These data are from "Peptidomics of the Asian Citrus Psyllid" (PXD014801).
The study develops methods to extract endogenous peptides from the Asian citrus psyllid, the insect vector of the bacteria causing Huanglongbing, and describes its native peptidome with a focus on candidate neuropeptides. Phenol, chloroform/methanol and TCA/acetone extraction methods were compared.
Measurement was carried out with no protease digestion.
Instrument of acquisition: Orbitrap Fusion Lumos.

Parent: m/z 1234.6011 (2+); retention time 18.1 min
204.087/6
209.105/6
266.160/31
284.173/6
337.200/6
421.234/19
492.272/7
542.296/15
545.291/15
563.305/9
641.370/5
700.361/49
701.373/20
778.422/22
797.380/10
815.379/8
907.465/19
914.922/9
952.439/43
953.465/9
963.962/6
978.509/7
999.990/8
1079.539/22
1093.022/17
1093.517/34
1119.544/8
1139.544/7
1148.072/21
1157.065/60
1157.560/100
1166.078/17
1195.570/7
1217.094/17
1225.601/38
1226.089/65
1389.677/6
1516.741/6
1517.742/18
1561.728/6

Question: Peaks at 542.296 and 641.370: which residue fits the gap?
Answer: A gap of 99.074 fits valine (V), residue mass 99.068.

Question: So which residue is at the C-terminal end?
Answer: H, histidine.

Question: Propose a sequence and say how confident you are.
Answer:
* TLQQAVHEATGHKDHDHAAHKH (secure, 99%)

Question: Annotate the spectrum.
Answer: internal-HA 209.11 | y2-H2O 266.16 | y2 284.17 | internal-AHK 337.20 | y3 421.23 | y4 492.27 | b5 542.30 | y5 563.31 | b6 641.37 | y6 700.36 | b13(2+) 701.37 | b7 778.42 | y7-H2O 797.38 | y7 815.38 | b8 907.47 | y8 952.44 | b17(2+) 953.47 | y17(2+) 963.96 | b9 978.51 | b10 1079.54 | b20(2+) 1093.02 | b20(2+) 13C 1093.52 | b11-NH3 1119.54 | b21-H2O(2+) 1148.07 | b21(2+) 1157.07 | b21(2+) 13C 1157.56 | y10 1195.57 | p-H2O(2+) 1225.60 | p-NH3(2+) 1226.09 | y12 1389.68 | b14 1516.74 | y14 1561.73

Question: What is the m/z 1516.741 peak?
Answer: Ion: b14. m/z: 1516.741. Corresponds to the first 14 residues (TLQQAVHEATGHKD), charge 1+.